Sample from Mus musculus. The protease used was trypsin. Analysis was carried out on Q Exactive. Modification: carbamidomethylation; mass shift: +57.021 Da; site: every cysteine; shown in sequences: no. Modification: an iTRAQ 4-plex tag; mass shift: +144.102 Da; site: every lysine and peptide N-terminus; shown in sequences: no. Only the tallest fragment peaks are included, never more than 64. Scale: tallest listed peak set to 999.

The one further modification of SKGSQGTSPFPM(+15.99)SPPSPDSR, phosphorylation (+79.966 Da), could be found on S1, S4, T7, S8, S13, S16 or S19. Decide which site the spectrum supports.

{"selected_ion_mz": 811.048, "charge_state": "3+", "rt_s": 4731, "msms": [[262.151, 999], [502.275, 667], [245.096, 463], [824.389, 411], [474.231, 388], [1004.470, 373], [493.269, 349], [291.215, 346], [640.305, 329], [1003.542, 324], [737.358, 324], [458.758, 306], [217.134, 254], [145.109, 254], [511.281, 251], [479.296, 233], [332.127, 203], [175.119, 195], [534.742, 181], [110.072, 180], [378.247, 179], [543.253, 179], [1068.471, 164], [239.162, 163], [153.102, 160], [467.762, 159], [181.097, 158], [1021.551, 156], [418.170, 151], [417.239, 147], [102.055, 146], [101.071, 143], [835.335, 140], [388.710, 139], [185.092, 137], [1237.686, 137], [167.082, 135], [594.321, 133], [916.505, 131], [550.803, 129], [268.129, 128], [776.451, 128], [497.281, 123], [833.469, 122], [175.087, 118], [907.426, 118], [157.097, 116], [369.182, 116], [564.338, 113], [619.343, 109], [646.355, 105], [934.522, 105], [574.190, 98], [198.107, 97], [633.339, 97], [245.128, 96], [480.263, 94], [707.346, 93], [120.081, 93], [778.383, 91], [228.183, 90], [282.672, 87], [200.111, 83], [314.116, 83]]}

Agreement with y7++ at 418.170 and y7 at 835.335 is found for S16 but not for S13. ion(s): y2 at 262.151 and y4 at 474.231 | fits: S16 | does not fit: S19. y7++ at 418.170, b8++ at 511.281 and b8 at 1021.551 can be matched with the modification on S16, but not with it on S8. So it is S16: SKGSQGTSPFPM(+15.99)SPPS(+79.97)PDSR.

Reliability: 99%
Peak annotations:
262.151,y2
502.275,b8-H2O++
245.096,int(PM(+15.99))
824.389,y8-H3PO4
474.231,y4
640.305,y6-H3PO4
1003.542,b8-H2O
737.358,y7-H3PO4
458.758,b7-H2O++
217.134,int(PF-CO)
145.109,intact tag
511.281,b8++
332.127,int(PM(+15.99)S)
175.119,y1
534.742,y10-H3PO4++
543.253,y5-H3PO4
1068.471,y10-H3PO4
467.762,b7++
1021.551,b8
418.170,y7++
417.239,b6++
101.071,imm(Q)
835.335,y7
185.092,int(SP)
167.082,int(SP-H2O)
916.505,b7-H2O
550.803,b9-H2O++
776.451,b5
833.469,b6
157.097,int(SP-CO)
369.182,y7-H3PO4++
934.522,b7
574.190,int(PPS(+79.97)PD)
633.339,b10++
245.128,int(PF)
120.081,imm(F)
778.383,precursor-H3PO4+++
314.116,int(PM(+15.99)S-H2O)